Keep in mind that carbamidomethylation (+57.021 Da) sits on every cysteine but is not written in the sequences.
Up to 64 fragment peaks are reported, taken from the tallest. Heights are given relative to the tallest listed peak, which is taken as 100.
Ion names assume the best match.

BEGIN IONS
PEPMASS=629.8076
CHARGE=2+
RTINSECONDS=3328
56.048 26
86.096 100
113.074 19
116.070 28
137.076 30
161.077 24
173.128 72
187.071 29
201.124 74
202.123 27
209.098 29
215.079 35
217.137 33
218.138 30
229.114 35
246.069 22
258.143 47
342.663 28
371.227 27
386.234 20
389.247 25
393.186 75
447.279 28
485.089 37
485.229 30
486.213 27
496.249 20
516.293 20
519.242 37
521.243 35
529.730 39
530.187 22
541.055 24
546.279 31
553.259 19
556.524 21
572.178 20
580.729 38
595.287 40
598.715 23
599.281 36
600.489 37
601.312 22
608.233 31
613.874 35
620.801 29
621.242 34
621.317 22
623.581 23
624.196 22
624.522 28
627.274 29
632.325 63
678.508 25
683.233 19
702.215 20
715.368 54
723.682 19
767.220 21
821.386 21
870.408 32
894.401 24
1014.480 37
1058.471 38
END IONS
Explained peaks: [(86.096, "L/I immonium"), (173.128, "a2"), (201.124, "b2"), (258.143, "b3"), (393.186, "y3"), (521.243, "y4"), (529.730, "y9²⁺"), (620.801, "precursor-H2O²⁺"), (870.408, "y7"), (1058.471, "y9")]
Best hit: SLGMSYVQSMR (0.90)
Chemical formula: C52H87N15O17S2 | Theoretical neutral mass: 1257.5846 Da | Mass error: +12.8 ppm | Backbone bonds with an ion: 5 of 10 | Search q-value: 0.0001 | Residues whose order the peaks leave open: S1-L2, S5-V7, S9-R11

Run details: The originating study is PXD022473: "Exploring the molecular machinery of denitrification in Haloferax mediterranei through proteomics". The biological source of the sample is Haloferax mediterranei ATCC 33500. Conditions of this sample: strain: R-4 (ATCC 33500); material: membrane fraction (detergent micelles); genotype: wild type; treatment: anaerobic with 50 mM nitrate (denitrifying); time: 6 days anaerobic incubation; medium: 20% salt water with 0.5% yeast extract; extract: Triton X-100 solubilised membrane proteins; method: reversed-phase peptide LC, positive ESI QTOF, Auto MS/MS. The enzyme used for digestion was trypsin. Frag. method: CID.